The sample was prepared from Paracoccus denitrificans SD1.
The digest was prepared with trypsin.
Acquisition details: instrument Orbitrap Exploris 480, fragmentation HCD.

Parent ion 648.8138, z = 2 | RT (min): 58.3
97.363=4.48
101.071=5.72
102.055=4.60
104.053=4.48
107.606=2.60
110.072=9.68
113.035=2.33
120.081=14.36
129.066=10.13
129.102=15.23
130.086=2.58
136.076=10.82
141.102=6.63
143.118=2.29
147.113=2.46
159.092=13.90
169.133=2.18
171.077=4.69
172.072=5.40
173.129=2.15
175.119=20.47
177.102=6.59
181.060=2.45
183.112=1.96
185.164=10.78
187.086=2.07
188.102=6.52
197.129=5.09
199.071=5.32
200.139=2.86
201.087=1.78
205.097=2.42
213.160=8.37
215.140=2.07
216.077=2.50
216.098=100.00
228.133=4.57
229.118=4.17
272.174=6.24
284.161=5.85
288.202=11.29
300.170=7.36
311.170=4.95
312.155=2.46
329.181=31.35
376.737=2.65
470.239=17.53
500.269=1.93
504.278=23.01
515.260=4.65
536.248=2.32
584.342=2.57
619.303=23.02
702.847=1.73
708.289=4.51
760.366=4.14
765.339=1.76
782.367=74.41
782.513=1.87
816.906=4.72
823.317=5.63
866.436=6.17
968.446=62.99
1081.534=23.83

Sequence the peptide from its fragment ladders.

Given a precursor m/z of 648.8138 and a charge of 2+, the neutral mass equals 1295.613 Da.

y series from the C-terminal end, starting value H2O + H+ (19.018):
y1 175.119: +156.101 = R
y2 288.202: +113.083 = L/I
y4 504.278: +216.076 = a gap that may be C + L/I, or D + T, or E + S (this step gives no order)
y5 619.303: +115.025 = D
y6 782.367: +163.064 = Y
y7 968.446: +186.079 = W
y8 1081.534: +113.088 = L/I
From the last y ion to the intact peptide (MH+): 215.09 = a gap that may be N + T, or Q + S (this step gives no order)

b ladder, starting at 1.007 for a proton, read from the N-terminus:
b2 216.098: +215.091 = a gap that may be N + T, or Q + S (this step gives no order)
b3 329.181: +113.083 = L/I
b4 515.260: +186.079 = W

Reading, N- to C-terminus: [215.091 Da]LWYD[216.076 Da]LR (unresolved stretches are given as masses). Mass does not tell L from I, so L stands for either.

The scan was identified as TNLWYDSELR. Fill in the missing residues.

- TN: calculated 215.091, observed 215.091
- SE: calculated 216.075, observed 216.076
Total: 1295.615 Da calculated, 1295.613 Da from the precursor.

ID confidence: almost certain, 99%
Peaks accounted for:
216.098	b(2)
782.367	y(6)
968.446	y(7)
329.181	b(3)
1081.534	y(8)
619.303	y(5)
504.278	y(4)
175.119	y(1)
159.092	immonium W
288.202	y(2)
136.076	immonium Y
300.170	LW internal
188.102	a(2)
272.174	LW-CO internal
199.071	b(2)-NH3
311.170	b(3)-H2O
515.260	b(4)
102.055	immonium E
228.133	NL internal
200.139	NL-CO internal
312.155	b(3)-NH3
765.339	y(6)-NH3